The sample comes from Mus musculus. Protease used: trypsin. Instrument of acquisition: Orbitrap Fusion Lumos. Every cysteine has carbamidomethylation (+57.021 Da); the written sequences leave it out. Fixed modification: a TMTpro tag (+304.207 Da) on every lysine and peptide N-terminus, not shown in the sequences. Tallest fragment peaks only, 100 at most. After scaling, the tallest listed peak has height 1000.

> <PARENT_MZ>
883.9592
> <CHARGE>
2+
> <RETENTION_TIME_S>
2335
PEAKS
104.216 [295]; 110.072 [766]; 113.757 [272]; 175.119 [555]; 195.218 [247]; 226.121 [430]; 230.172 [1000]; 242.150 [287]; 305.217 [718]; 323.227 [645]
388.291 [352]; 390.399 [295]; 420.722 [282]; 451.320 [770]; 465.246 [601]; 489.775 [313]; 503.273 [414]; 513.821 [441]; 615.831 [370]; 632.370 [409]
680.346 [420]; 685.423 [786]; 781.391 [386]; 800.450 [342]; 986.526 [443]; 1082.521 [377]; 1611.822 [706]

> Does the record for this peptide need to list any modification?
No modifications to list.

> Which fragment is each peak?
ion	m/z
tag ion	305.217
y1+	451.320
b1+	465.246
b3+	680.346
y3+	685.423
b4+	781.391
y4+	800.450
y5+	986.526

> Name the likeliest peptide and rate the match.
CSQTWDSFK 0.99

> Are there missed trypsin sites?
Zero.

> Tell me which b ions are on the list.
b1, b3 and b4.

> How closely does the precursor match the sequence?
Compared with the calculated m/z (883.9550), the error amounts to +4.7 ppm.

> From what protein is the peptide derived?
Contactin-associated protein-like 2 (Cntnap2, Q9CPW0), residues 569 to 577.